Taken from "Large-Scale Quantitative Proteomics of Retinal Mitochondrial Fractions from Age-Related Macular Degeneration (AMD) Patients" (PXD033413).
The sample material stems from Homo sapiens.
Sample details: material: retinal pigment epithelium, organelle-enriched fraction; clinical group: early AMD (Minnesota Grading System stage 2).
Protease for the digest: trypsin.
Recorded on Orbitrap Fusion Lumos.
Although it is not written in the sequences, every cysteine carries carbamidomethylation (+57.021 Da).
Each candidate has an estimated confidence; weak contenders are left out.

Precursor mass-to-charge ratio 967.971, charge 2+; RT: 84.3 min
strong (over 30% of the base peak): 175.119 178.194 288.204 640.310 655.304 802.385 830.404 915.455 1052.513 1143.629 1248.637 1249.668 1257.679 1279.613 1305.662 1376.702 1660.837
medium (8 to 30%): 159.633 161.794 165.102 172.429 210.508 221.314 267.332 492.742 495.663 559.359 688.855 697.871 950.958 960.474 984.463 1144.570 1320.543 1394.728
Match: FQGPEAGPVHLFTTYDR
ID confidence: confident, 99%
Elemental formula: C89H127N23O26
Calculated monoisotopic mass: 1933.9323 Da
Explained intensity: 37%
Bonds covered: 9 of 16
Species: Homo sapiens
Specificity: one end was not made by the enzyme
Residues whose order the peaks leave open: F1-Q2, G3-E5, P8-V9, T13-D16
Interpreted peaks:
175.119 y1
655.304 y5
688.855 y12++
802.385 y6
830.404 y15++
915.455 y7
1052.513 y8
1248.637 y10
1305.662 y11
1376.702 y12